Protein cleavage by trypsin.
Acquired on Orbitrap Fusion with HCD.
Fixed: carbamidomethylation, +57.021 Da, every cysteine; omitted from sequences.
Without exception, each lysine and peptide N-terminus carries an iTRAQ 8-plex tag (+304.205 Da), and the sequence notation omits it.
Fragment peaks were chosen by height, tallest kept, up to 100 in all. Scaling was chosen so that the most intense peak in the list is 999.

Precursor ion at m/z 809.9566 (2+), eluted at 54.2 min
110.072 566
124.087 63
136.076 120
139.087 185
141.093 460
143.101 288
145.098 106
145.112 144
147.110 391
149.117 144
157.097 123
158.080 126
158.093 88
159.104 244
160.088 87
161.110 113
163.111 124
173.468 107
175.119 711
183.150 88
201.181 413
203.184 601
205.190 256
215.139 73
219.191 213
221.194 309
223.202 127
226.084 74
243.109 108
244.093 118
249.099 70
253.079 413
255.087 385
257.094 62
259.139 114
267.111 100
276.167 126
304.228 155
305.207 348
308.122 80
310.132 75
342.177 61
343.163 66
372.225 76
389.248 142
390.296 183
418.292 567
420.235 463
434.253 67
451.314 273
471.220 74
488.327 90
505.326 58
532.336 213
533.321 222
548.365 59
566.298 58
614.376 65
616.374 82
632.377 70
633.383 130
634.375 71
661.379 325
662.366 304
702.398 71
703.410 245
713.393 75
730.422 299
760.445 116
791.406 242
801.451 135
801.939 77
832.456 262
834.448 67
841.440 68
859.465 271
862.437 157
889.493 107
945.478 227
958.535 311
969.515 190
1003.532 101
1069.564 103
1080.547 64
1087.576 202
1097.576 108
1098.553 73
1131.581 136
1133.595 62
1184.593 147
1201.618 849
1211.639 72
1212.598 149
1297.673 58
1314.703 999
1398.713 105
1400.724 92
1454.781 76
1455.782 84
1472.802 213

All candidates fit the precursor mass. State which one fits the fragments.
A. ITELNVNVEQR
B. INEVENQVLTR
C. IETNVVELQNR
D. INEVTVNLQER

INEVENQVLTR, choice B. Matching b and y ions: 3 for A, 17 for B, 3 for C and 9 for D.

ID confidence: 0.99
Assignments: 175.12 = y(1), 276.17 = y(2), 389.25 = y(3), 488.33 = y(4), 616.37 = y(5), 730.42 = y(6), 859.47 = y(7), 958.54 = y(8), 1087.58 = y(9), 1201.62 = y(10), 418.29 = b(1), 532.34 = b(2), 661.38 = b(3), 760.45 = b(4), 889.49 = b(5), 1003.53 = b(6), 1131.58 = b(7), 158.09 = y(1)-NH3, 259.14 = y(2)-NH3, 372.23 = y(3)-NH3, 713.39 = y(6)-NH3, 841.44 = y(7)-H2O, 1069.56 = y(9)-H2O, 1184.59 = y(10)-NH3, 390.30 = a(1), 633.38 = a(3), 801.45 = p-NH3(2+), 342.18 = internal NQV, 343.16 = internal NEV, 471.22 = internal VENQ